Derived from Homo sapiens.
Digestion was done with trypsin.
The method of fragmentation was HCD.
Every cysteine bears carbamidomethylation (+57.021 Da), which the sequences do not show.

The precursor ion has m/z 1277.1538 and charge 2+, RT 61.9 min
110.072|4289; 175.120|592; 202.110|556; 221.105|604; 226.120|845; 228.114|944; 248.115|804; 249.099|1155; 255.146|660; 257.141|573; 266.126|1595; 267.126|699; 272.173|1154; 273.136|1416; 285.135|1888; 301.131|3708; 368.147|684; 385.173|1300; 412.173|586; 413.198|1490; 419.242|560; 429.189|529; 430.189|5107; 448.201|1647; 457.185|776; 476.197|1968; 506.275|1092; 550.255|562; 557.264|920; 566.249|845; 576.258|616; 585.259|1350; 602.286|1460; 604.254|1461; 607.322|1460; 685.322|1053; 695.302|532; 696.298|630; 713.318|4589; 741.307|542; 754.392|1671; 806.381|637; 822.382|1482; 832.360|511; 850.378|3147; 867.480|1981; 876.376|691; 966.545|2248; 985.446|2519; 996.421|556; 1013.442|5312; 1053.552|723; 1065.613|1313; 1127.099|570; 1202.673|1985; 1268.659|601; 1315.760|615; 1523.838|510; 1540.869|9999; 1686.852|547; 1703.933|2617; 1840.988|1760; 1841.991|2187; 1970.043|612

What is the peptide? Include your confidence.
HYFHQHYPQLHVVLFTSFPR (confidence 99%)

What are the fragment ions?
y13	1540.869
b7	1013.442
b3-H2O	430.189
b5	713.318
Imm-H	110.072
b2	301.131
b6	850.378
y14	1703.933
a7	985.446
y8	966.545
y15 isotope	1841.991
y10	1202.673
y7	867.480
internal FH	285.135
y15	1840.988
y6	754.392
b3	448.201
internal HQ	266.126
internal FHQ	413.198
a6	822.382
y5	607.322
a2	273.136
b4	585.259
y9	1065.613
y2	272.173
y4	506.275
a5	685.322
a4	557.264
internal PQ	226.120
internal HQHY	566.249
y17++	1053.552
y2-NH3	255.146
b5-NH3	696.298
internal YFHQ	576.258
y11	1315.760
y1	175.120
internal FH-CO	257.141
y18++	1127.099
internal FHQH	550.255
y3	419.242
b7-NH3	996.421
b5-H2O	695.302
internal QHY	429.189
b6-H2O	832.360
y13-NH3	1523.838

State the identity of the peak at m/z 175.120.
m/z 175.120 is identified as y1, representing the last residue (R), charge 1+.

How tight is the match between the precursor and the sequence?
Calculation gives m/z 1277.1506, hence an error of +2.5 ppm.

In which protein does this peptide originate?
Guanine nucleotide-binding protein-like 1 (GNL1, P36915), residues 240 to 259.

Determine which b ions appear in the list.
b2, b3, b4, b5, b6 and b7.